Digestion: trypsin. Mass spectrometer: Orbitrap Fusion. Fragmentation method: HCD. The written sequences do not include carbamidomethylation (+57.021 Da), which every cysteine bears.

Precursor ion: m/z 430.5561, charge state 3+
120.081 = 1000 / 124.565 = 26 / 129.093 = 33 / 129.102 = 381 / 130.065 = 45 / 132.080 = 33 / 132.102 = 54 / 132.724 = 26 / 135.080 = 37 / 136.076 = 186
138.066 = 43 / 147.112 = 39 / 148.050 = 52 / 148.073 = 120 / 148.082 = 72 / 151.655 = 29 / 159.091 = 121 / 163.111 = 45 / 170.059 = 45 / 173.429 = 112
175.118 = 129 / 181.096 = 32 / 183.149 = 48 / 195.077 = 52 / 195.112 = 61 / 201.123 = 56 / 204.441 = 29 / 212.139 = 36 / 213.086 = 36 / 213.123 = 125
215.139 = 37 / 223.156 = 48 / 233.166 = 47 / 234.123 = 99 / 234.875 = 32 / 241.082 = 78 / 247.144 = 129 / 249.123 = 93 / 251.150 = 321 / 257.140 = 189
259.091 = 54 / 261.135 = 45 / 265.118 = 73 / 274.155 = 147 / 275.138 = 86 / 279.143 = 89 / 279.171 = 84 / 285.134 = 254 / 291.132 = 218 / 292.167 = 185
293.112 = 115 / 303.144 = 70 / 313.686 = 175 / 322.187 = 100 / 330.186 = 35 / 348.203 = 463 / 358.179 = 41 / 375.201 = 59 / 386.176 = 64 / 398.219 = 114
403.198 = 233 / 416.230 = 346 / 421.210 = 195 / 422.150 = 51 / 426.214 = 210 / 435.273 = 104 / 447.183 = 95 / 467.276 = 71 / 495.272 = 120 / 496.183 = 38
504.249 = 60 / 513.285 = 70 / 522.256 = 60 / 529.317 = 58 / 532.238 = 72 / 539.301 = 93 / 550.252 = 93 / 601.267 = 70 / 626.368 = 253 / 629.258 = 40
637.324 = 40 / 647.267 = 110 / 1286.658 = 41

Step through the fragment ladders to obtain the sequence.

The neutral mass calculated from the precursor m/z 430.5561 and charge 3+ is 1288.646 Da.

y ladder (C-terminus first), start = water + proton (19.018):
y1 132.102: +113.084 = L/I
y2 279.171: +147.069 = F
y3 416.230: +137.059 = H
y4 529.317: +113.087 = L/I
y5 626.368: +97.051 = P
Remainder from the last y ion to MH+: 663.29 = residues left unassigned

b ions: N-terminus first, starting mass one proton (1.007):
b2 292.167: +291.160 = possibly K + Y (order not shown)
b3 421.210: +129.043 = E
b4 550.252: +129.042 = E

b 550.252 plus y 626.368 differs from the neutral mass plus two protons by 114.04 = N

Reading, N- to C-terminus: [291.160]EENPLHFL (unresolved stretches are given as masses). L = Leu or Ile.

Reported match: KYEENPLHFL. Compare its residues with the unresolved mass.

- KY: calculated 291.158, observed 291.160
Whole peptide: calculated 1288.645 Da, measured 1288.646.

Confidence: 99%
Ions assigned: imm(F) at 120.081; y1 at 132.102; imm(Y) at 136.076; b2-H2O at 274.155; b2-NH3 at 275.138; y2 at 279.171; b2 at 292.167; y5++ at 313.686; int PLH at 348.203; y3-H2O at 398.219; b3-H2O at 403.198; y3 at 416.230; b3 at 421.210; int PLHF at 495.272; a4 at 522.256; y4 at 529.317; b4-H2O at 532.238; b4 at 550.252; y5 at 626.368; b5-NH3 at 647.267